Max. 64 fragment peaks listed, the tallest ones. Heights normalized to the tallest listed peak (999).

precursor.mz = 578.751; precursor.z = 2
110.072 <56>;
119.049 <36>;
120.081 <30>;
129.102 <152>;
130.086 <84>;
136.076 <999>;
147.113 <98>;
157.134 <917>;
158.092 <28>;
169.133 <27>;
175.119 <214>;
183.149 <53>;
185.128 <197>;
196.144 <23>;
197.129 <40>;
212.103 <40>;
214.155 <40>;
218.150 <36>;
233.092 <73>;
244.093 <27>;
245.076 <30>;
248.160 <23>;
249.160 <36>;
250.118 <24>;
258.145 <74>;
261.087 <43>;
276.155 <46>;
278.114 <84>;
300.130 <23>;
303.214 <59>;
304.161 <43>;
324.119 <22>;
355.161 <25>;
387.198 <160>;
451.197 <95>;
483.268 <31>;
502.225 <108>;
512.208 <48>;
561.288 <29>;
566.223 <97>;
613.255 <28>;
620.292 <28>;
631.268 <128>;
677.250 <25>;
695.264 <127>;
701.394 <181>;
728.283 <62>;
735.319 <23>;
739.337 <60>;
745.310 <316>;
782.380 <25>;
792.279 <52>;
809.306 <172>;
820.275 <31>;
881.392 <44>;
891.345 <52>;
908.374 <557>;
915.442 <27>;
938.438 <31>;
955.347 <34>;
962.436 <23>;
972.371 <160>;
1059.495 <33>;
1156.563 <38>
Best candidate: AIYNEDM[Oxidation]ER - confident, 99%
Mods: oxidation on M7
Elemental formula: C47H73N13O19S
Theoretical neutral mass: 1155.4866 Da
Share of listed intensity explained: 70%
Bond coverage: 7 of 8
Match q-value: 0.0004
Measured neutral mass: 1155.487 Da
Order not shown by the fragments: A1-I2
Interpreted peaks: 136.076 is Y immonium, 157.134 is a2+, 158.092 is y1-NH3+, 175.119 is y1+, 185.128 is b2+, 244.093 is internal NE, 245.076 is internal ED, 250.118 is internal YN-CO, 278.114 is internal YN, 304.161 is y2+, 387.198 is y3-CH4SO+, 451.197 is y3+, 502.225 is y4-CH4SO+, 566.223 is y4+, 631.268 is y5-CH4SO+, 677.250 is y5-H2O+, 695.264 is y5+, 745.310 is y6-CH4SO+, 792.279 is y6-NH3+, 809.306 is y6+, 908.374 is y7-CH4SO+, 955.347 is y7-NH3+, 972.371 is y7+

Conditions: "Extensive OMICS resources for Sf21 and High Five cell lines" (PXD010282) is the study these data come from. Species listed for the study: Spodoptera frugiperda and Trichoplusia ni. Sample conditions: strain: Sf21; material: cells; extract: tryptic peptides, high pH reversed-phase prefractionated; method: MaxQuant Andromeda peak list, HCD FTMS. Protease used: trypsin. Fragment peaks have been charge-reduced to 1+ wherever their charge could be determined.